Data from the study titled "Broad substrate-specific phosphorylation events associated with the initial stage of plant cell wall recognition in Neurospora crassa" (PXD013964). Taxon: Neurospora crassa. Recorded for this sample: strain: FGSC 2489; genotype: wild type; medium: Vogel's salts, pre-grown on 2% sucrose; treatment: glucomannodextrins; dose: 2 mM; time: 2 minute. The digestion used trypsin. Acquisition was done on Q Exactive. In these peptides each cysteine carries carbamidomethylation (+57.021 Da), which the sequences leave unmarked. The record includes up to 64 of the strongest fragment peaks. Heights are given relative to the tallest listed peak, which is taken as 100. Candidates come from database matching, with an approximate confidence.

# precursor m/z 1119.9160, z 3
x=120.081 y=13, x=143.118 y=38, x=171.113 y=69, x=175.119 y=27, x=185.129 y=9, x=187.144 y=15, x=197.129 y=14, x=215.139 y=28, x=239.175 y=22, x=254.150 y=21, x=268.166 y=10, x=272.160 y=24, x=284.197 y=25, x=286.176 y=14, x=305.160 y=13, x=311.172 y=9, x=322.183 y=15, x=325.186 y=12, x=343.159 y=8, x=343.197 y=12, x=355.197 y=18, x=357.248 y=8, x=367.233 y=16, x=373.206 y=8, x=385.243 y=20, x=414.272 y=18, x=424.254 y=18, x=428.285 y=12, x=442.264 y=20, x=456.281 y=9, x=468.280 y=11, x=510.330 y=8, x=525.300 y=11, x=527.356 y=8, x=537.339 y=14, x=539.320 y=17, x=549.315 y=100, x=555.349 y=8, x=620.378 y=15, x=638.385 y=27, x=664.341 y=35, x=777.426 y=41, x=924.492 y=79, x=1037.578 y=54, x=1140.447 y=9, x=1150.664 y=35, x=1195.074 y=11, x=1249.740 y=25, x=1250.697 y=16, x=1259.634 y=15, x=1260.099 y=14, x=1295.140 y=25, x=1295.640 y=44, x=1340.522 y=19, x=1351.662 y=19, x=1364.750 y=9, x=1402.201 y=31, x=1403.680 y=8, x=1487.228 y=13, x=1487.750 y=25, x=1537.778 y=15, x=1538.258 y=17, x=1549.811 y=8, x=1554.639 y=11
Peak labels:
120.081,imm. F
143.118,a2
171.113,b2
175.119,y1
185.129,int(AL)
187.144,int(LT-CO)
197.129,int(LT-H2O)
215.139,int(LT)
254.150,int(LTG-H2O)
268.166,int(ALT-H2O)
272.160,int(LTG)
284.197,b3
286.176,int(ALT)
305.160,y2-NH3
322.183,y2
343.159,int(QDV)
343.197,int(ALTG)
357.248,a4
367.233,b4-H2O
373.206,int(TGLT)
385.243,b4
414.272,a5
424.254,b5-H2O
442.264,b5
527.356,a6
537.339,b6-H2O
549.315,y4
555.349,b6
638.385,b7-H2O
664.341,y5
777.426,y6
924.492,y7
1037.578,y8
1150.664,y9
1249.740,y10
1295.140,y21++
1295.640,y21++ iso1
1351.662,y22++
1364.750,y11
1402.201,y23++
1537.778,y26++
Sequence: VALTGLTIAEYFRDEEGQDVLLFIDNIFR
ID confidence: firm
Elemental formula: C154H237N37O47; Calculated monoisotopic mass: 3356.7293 Da; Precursor mass error: -0.9 ppm; Matched intensity: 77%; Observed mass: 3356.726 Da; Order not fixed by the main ion series: V1-A2, A9-Q18, N26-I27